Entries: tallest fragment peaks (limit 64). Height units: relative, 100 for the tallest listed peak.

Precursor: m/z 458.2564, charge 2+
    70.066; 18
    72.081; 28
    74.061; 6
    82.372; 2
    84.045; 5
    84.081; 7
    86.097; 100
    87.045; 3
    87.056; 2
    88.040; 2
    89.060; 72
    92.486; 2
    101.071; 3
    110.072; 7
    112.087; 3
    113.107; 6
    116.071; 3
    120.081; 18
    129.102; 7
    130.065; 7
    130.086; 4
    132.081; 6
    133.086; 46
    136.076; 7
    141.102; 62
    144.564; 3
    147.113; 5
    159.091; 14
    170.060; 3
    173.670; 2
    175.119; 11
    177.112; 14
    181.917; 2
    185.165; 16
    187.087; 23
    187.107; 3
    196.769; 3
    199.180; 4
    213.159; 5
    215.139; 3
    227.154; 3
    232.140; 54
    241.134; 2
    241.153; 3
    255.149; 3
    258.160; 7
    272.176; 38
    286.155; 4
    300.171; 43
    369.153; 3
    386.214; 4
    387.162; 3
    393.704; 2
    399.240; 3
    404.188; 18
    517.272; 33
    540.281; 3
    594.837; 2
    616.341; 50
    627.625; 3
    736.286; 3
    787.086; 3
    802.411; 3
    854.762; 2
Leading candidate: LWVEVGGR (strong)
Mods: none
Calculated mass: 914.4974 Da
Backbone bonds with an ion: 4 of 7
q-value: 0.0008
Organism: Dicentrarchus labrax
Precursor neutral mass: 914.498 Da
Stretches of unproven order: L1-W2, E4-G6
Peak labels: 72.081 = immonium V | 84.045 = immonium E-H2O | 86.097 = immonium L/I | 112.087 = immonium R-NH3 | 159.091 = immonium W | 175.119 = y1 | 232.140 = y2 | 258.160 = internal WV-CO | 272.176 = a2 | 286.155 = internal WV | 300.171 = b2 | 399.240 = b3 | 517.272 = y5 | 616.341 = y6

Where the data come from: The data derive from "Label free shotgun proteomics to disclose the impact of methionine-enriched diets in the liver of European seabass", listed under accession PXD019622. The sample was prepared from Dicentrarchus labrax. Experimental condition: material: liver; time: 85 days of feeding. Proteins were subjected to digestion with trypsin. The mass spectrometer was Q Exactive.